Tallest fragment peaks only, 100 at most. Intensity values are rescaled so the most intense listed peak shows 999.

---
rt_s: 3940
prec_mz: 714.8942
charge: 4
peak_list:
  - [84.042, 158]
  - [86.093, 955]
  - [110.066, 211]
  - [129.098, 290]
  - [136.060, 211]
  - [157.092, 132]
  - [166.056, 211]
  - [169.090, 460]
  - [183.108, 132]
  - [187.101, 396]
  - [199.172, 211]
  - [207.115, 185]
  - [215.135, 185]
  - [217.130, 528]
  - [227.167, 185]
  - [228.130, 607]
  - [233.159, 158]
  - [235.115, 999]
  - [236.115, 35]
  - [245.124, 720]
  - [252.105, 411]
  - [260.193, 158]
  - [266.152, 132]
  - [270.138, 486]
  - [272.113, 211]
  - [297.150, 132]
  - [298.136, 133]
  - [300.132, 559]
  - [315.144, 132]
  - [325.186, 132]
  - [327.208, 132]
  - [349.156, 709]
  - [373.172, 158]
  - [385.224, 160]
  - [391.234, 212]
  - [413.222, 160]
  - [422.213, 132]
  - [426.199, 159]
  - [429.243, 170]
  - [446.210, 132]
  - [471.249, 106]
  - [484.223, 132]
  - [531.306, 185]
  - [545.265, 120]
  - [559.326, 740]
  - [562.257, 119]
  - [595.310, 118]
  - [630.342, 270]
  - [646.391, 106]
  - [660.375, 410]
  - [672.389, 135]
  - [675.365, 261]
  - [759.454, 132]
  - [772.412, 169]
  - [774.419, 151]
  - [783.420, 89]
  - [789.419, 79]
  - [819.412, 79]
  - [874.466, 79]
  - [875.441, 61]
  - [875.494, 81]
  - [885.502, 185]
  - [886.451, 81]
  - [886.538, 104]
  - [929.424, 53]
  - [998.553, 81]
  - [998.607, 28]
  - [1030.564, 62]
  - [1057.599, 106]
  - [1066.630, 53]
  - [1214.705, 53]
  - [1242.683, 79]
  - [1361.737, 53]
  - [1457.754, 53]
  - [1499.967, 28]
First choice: LNVPHNPIIPFIEGDGIGVDVTPAMLK [99%]
Elemental formula: C131H210N32O37S | Calculated mass: 2855.5255 Da | Explained intensity: 39% | Cleavages seen: 14 of 26 | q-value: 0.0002 | Order not fixed by the main ion series: L1-N2, P4-N6, P10-F11, I12-I17, G18-V19, P23-A24, L26-K27
Peak assignments:
- E-H2O immonium, 84.04
- a1, 86.09
- b2, 228.13
- y2, 260.19
- int PAM, 300.13
- int NPI, 325.19
- b3, 327.21
- int PHN, 349.16
- y3, 391.23
- int PAML, 413.22
- int PHNP, 446.21
- y5, 559.33
- y6, 660.38
- int PHNPII, 672.39
- b6, 675.37
- y7, 759.45
- b7, 772.41
- y8, 874.47
- b8, 885.50
- b9, 998.55
- y10, 1030.56
- a11, 1214.71
- b11, 1242.68

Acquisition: Digested with trypsin.